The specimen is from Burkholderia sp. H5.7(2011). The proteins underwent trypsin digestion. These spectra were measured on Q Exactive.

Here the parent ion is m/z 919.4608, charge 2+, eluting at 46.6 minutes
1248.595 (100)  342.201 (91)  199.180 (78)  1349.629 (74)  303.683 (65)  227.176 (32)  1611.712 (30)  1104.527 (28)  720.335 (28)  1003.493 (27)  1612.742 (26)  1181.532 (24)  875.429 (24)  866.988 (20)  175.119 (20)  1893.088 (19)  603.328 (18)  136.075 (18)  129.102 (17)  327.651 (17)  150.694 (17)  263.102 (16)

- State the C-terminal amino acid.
  R = arginine.

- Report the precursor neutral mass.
  1836.907 Da, where the mass equals 2 times (m/z − 1.00728).

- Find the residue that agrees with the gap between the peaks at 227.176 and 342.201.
  gap=115.025; residue=aspartate (D); residue mass=115.027

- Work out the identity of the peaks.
  y1 at 175.119, a2 at 199.180, b2 at 227.176, internal DF at 263.102, b3 at 342.201, y4 at 603.328, y7 at 875.429, y8 at 1003.493, y9 at 1104.527, y11 at 1248.595, y12 at 1349.629, y14 at 1611.712

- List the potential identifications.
  - LIDFTGSTQNGTWLER	99%